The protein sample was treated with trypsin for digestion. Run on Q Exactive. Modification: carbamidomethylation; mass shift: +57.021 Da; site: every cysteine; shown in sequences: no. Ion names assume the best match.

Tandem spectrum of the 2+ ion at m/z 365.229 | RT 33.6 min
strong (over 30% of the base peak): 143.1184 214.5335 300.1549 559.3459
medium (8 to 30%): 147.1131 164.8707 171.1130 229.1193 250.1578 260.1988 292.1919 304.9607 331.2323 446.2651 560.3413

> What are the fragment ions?
  147.1131 y1
  260.1988 y2
  331.2323 y3
  446.2651 y4
  559.3459 y5
  171.1130 b2
  143.1184 a2
  229.1193 internal-ID
  300.1549 internal-IDA

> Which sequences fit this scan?
AVIDALK
Reliability: firm

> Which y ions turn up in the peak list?
y1, y2, y3, y4 and y5.

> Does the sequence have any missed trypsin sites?
Zero.

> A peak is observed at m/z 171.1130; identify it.
m/z: 171.1130 | Ion: b2 | Description: the first 2 residues (AV), charge 1+

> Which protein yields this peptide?
Dihydrolipoyllysine-residue acetyltransferase component of pyruvate dehydrogenase complex (dlaT, P9WIS7), residues 381 to 387.